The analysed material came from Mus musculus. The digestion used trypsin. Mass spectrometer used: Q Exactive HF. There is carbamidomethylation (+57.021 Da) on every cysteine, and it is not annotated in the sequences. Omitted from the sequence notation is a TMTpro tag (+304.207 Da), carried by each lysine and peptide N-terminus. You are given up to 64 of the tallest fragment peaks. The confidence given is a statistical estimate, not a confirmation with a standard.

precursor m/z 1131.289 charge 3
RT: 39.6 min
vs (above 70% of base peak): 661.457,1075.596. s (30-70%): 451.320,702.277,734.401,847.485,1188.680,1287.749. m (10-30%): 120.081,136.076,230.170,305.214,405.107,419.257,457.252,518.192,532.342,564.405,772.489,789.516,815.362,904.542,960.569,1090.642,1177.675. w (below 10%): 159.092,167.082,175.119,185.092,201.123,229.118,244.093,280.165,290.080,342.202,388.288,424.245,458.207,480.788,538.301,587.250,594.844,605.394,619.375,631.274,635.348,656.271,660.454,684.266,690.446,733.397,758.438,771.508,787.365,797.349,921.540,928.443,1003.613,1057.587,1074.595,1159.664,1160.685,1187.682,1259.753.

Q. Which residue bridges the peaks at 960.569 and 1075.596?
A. Observed difference: 115.027. Matching residue: aspartate (D). Residue mass: 115.027.

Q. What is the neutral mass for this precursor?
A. From (m/z − 1.00728) × 3 we get 3390.845 Da.

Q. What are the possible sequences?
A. NLSDLIDLVPSLCEDLLSSVDQPLK
Match confidence: secure, 99%

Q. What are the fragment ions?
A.
y1 451.320
y2 564.405
y3 661.457
y4 789.516
y5 904.542
y6 1003.613
y7 1090.642
y8 1177.675
b1 419.257
b2 532.342
b3 619.375
b4 734.401
b5 847.485
b6 960.569
b7 1075.596
b8 1188.680
b9 1287.749
y4-H2O 771.508
y4-NH3 772.489
y8-H2O 1159.664
b7-H2O 1057.587
a8 1160.685
a9 1259.753
PS-H2O internal 167.082
PS internal 185.092
LS internal 201.123
DL internal 229.118
DQ internal 244.093
CE internal 290.080
DLI internal 342.202
CED internal 405.107
PSLC internal 458.207
LCED internal 518.192
PSLCE internal 587.250
PSLCED internal 702.277
tag ion 305.214

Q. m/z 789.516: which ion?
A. The peak at m/z 789.516 is y4: the last 4 residues (QPLK), charge 1+.

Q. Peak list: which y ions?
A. y1, y2, y3, y4, y5, y6, y7 and y8.

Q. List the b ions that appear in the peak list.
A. b1, b2, b3, b4, b5, b6, b7, b8 and b9.

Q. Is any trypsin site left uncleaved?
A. No site was missed.